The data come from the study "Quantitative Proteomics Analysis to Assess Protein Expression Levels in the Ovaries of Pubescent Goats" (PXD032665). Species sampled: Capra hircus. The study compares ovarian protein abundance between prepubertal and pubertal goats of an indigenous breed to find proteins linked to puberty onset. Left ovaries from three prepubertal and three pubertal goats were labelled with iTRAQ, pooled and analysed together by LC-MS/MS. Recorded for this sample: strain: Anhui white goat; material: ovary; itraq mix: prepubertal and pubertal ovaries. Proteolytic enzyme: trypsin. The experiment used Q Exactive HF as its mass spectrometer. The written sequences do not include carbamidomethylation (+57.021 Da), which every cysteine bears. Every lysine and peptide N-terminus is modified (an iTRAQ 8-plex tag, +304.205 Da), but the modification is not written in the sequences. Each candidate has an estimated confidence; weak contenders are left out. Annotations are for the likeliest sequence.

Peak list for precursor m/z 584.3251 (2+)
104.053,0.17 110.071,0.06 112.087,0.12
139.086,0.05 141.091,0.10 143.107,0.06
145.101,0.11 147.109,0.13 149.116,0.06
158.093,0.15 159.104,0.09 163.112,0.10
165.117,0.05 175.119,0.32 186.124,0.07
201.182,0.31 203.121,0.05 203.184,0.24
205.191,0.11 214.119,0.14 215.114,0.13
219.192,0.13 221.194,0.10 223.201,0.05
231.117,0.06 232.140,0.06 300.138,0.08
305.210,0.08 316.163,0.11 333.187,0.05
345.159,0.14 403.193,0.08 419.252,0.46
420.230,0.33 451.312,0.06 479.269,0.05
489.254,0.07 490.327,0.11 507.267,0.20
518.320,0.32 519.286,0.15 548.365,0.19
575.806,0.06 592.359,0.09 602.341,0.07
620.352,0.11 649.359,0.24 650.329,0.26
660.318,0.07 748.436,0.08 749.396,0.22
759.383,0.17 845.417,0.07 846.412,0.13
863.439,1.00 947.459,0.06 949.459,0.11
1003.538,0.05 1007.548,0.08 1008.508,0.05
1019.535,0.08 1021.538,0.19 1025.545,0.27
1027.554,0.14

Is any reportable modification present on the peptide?
No, nothing to report.

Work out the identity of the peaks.
175.119 = y1+ | 232.140 = y2+ | 333.187 = y3+ | 519.286 = y5+ | 650.329 = y6+ | 749.396 = y7+ | 419.252 = b1+ | 518.320 = b2+ | 649.359 = b3+ | 748.436 = b4+ | 158.093 = y1-NH3+ | 215.114 = y2-NH3+ | 316.163 = y3-NH3+ | 403.193 = y4-NH3+ | 490.327 = a2+ | 575.806 = precursor-NH3++ | 104.053 = immonium M | 112.087 = immonium R-NH3 | 305.210 = whole tag

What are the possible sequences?
NVMVSTGR, high

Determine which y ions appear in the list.
y1, y2, y3, y5, y6 and y7.

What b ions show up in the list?
b1, b2, b3 and b4.